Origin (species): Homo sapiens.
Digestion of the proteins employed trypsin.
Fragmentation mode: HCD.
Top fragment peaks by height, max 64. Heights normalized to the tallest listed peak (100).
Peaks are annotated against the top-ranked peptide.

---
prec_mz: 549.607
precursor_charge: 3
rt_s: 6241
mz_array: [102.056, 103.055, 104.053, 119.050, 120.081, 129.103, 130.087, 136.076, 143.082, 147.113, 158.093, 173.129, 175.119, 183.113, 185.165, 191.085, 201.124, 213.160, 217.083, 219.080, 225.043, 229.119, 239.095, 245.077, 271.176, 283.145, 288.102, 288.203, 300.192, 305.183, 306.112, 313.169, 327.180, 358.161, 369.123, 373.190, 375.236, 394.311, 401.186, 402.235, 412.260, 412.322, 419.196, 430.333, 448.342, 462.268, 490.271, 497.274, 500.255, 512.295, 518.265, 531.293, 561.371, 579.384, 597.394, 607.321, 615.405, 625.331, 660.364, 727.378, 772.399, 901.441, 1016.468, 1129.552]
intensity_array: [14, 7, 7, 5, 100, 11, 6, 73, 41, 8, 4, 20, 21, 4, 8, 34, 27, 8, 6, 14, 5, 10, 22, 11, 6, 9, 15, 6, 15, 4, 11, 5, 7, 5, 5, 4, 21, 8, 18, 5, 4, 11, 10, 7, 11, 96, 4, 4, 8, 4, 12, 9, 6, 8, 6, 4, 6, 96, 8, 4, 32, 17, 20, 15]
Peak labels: 175.119: y1 +R, 288.203: y2 +L, 375.236: y3 +S, 462.268: y4 +S, 625.331: y5 +Y, 313.169: y5++, 772.399: y6 +F, 901.441: y7 +E, 1016.468: y8 +D, 1129.552: y9 +L, 219.080: b2 +SM, 306.112: b3 +S, 419.196: b4 +L, 518.265: b5 +V, 158.093: y1-NH3, 271.176: y2-NH3, 607.321: y5-H2O, 288.102: b3-H2O, 401.186: b4-H2O, 500.255: b5-H2O, 191.085: a2, 490.271: a5, 173.129: int(SL-CO), 183.113: int(SL-H2O), 185.165: int(LV-CO), 201.124: int(SL), 213.160: int(LV), 217.083: int(DE-CO), 229.119: int(LD), 245.077: int(DE), 300.192: int(SLV), 358.161: int(LDE), 102.056: immonium E, 104.053: immonium M, 120.081: immonium F, 136.076: immonium Y
First choice: SMSLVLDEFYSSLR
Probability: 99%
Modified residues: none | Monoisotopic mass: 1645.8022 Da | Explained intensity: 77% | Cleavages seen: 12 of 13 | Protein match: GPN-loop GTPase 1 (GPN1, Q9HCN4) | Precursor neutral mass: 1645.799 Da | Order not shown by the fragments: S1-M2